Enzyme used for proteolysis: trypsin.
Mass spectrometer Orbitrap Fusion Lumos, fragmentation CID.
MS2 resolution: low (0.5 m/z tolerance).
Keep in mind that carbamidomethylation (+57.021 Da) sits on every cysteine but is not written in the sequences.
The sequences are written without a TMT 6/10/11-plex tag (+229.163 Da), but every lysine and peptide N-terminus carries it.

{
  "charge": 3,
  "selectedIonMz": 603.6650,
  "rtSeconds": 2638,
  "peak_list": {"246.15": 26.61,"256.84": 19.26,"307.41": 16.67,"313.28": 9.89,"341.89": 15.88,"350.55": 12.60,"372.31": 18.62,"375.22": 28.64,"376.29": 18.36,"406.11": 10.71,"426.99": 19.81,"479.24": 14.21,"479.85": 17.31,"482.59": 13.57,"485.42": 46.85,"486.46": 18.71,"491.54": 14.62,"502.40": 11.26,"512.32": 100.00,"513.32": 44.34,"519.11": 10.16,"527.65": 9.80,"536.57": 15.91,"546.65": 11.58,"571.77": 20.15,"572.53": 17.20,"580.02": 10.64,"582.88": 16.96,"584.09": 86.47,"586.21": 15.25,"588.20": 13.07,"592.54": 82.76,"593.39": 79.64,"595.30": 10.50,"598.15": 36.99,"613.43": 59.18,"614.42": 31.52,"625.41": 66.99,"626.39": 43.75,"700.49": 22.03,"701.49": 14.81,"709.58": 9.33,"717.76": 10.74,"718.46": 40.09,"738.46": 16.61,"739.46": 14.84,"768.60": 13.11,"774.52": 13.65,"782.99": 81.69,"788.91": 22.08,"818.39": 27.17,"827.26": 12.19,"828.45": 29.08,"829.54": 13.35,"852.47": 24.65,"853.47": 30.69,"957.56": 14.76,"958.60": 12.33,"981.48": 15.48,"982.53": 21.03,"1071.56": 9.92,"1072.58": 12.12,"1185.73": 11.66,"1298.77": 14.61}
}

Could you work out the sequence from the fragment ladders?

The precursor, m/z 603.6650 with charge state 3+, has neutral mass 1807.973 Da.

For the y series, read from the C-terminus and start from water plus a proton (19.018):
y2 246.15: +227.13 = a gap (could be A + R, or L/I + N, or Q + V, in either order)
y3 375.22: +129.07 = E
y4 512.32: +137.10 = H
y5 625.41: +113.09 = L/I
y6 738.46: +113.05 = L/I
y7 852.47: +114.01 = N
y8 981.48: +129.01 = E
From the last y ion to the whole peptide (MH+): 827.50 = a gap (residues unknown)

b series | from N-terminus | start H+ (1.007):
b2 372.31: +371.30 = a mass that would fit A + A, after taking off the terminal +229.16
b3 485.42: +113.11 = L/I
b4 613.43: +128.01 = Q
b5 700.49: +87.06 = S
b6 828.45: +127.96 = Q
b7 957.56: +129.11 = E
b8 1071.56: +114.00 = N

Sequence with mass gaps: <371.30>LQSQENLLHE<227.13>. Read L as L or I.

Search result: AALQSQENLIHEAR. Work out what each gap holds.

371.30 = [+229.1629]-AA (calculated 371.237)
227.13 = AR (calculated 227.138)
The whole peptide comes to 1807.974 Da, against 1807.973 measured.

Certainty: near certain
What each peak is: y2 246.15 | y4²⁺ 256.84 | y5²⁺ 313.28 | b2 372.31 | y3 375.22 | y7²⁺ 426.99 | b7²⁺ 479.24 | b3 485.42 | b3 13C 486.46 | y8²⁺ 491.54 | y4 512.32 | y4 13C 513.32 | b8²⁺ 536.57 | b9-H2O²⁺ 584.09 | b4 613.43 | b4 13C 614.42 | y5 625.41 | b5 700.49 | y6 738.46 | b6 828.45 | b6 13C 829.54 | y7 852.47 | b7 957.56 | y8 981.48 | b8 1071.56